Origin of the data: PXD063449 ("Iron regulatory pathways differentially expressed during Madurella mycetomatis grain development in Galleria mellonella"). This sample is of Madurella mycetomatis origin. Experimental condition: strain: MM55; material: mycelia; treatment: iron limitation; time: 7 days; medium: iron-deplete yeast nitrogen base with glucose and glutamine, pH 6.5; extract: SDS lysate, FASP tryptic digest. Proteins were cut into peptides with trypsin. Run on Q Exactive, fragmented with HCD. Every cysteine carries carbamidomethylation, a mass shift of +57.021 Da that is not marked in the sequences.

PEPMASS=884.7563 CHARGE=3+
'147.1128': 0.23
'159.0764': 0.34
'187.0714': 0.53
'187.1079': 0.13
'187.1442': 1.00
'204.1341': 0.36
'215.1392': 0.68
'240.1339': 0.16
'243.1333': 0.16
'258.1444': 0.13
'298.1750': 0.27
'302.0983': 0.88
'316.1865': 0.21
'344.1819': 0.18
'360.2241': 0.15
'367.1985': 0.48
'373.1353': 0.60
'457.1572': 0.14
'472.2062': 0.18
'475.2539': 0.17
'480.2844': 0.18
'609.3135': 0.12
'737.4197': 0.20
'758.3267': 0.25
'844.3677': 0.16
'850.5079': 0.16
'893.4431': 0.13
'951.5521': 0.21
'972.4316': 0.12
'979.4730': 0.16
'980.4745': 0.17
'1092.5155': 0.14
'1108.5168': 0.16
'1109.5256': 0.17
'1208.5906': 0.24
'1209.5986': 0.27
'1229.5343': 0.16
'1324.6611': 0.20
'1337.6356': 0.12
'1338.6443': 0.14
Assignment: DADAVEKDQAADVDEETLKEIYGK (confidence 99%)
PTMs: none; Elemental formula: C112H178N28O46; Mass error: +0.8 ppm; Cleavages seen: 15 of 23; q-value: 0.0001; From protein: Elongation factor 1-alpha (MMYC01_207694, A0A175VWA8); Protein positions: 248-271; Species: Madurella mycetomatis; Order not fixed by the main ion series: D1-A2, E6-D8, A10-D12, D14-E16, K19-E20
Peaks accounted for:
'147.1128': 0.23 y1
'159.0764': 0.34 a2
'187.0714': 0.53 b2
'187.1079': 0.13 y2-17
'187.1442': 1.00 int TL-28
'204.1341': 0.36 y2
'215.1392': 0.68 int TL
'240.1339': 0.16 int EK-18
'243.1333': 0.16 int EI
'258.1444': 0.13 int EK
'298.1750': 0.27 ?
'302.0983': 0.88 b3
'316.1865': 0.21 ?
'344.1819': 0.18 int ETL
'360.2241': 0.15 ?
'367.1985': 0.48 y3
'373.1353': 0.60 b4
'457.1572': 0.14 ?
'472.2062': 0.18 b5
'475.2539': 0.17 ?
'480.2844': 0.18 y4
'609.3135': 0.12 ?
'737.4197': 0.20 y6
'758.3267': 0.25 ?
'844.3677': 0.16 b8
'850.5079': 0.16 y7
'893.4431': 0.13 ?
'951.5521': 0.21 y8
'972.4316': 0.12 b9
'979.4730': 0.16 ?
'980.4745': 0.17 ?
'1092.5155': 0.14 ?
'1108.5168': 0.16 ?
'1109.5256': 0.17 ?
'1208.5906': 0.24 ?
'1209.5986': 0.27 ?
'1229.5343': 0.16 b12
'1324.6611': 0.20 y11
'1337.6356': 0.12 ?
'1338.6443': 0.14 ?